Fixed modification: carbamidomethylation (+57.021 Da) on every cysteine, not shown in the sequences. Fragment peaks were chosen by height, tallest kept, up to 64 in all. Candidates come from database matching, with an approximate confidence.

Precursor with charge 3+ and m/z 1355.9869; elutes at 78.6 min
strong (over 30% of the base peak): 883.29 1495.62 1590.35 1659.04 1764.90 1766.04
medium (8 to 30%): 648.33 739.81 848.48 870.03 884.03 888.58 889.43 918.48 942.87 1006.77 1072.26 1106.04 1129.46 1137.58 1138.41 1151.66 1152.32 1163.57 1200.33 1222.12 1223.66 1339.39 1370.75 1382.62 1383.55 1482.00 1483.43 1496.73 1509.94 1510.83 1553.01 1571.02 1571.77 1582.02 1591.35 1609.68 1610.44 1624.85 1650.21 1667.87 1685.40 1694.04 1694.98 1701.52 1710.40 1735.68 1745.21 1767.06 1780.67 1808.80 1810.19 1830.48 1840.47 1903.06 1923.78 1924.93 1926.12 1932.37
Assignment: NFWMTAHCGNYIELADLQHPPSIFFLDTVSATGQGK
Estimated probability: 90%
Could also be: none in contention
Modified residues: only the fixed ones | Molecular formula: C184H269N47O54S2 | Share of listed intensity explained: 52% | Backbone bonds with an ion: 17 of 35 | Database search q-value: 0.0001 | Protein's organism: Trypanosoma brucei | Residues the ladder does not order: N1-F2, M4-T5, H7-C8, G9-Y11, I12-E13, L14-A15, L17-H19, S22-I23, F25-D27, T28-V29, S30-Q34, G35-K36
Identified fragments:
mz,ion
648.33,y7
848.48,y9
883.29,y17++
1072.26,y20++
1106.04,y30+++
1151.66,b19++
1200.33,b20++
1222.12,y23++
1223.66,y12
1370.75,y13
1382.62,b11
1383.55,b11 M+1
1495.62,b12 or b25++
1509.94,y28++
1571.02,y15
1609.68,b27++
1624.85,b13
1667.87,y16
1694.04,y31++
1764.90,y17
1766.04,y17 M+1
1808.80,b15
1810.19,y33++
1830.48,b32-H2O++
1903.06,y34++
1923.78,b16
1924.93,b16 M+1
1932.37,b34++

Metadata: Derived from Trypanosoma brucei brucei TREU927. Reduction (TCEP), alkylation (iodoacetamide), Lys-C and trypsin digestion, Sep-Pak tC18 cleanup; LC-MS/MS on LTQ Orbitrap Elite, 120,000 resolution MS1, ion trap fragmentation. The sample: strain: TREU927; material: affinity-purified mitoribosomal small subunit assembly intermediate. enzyme=trypsin. Instrument used: LTQ Orbitrap Elite. Fragments were measured at unit resolution, so match them within 0.5 m/z.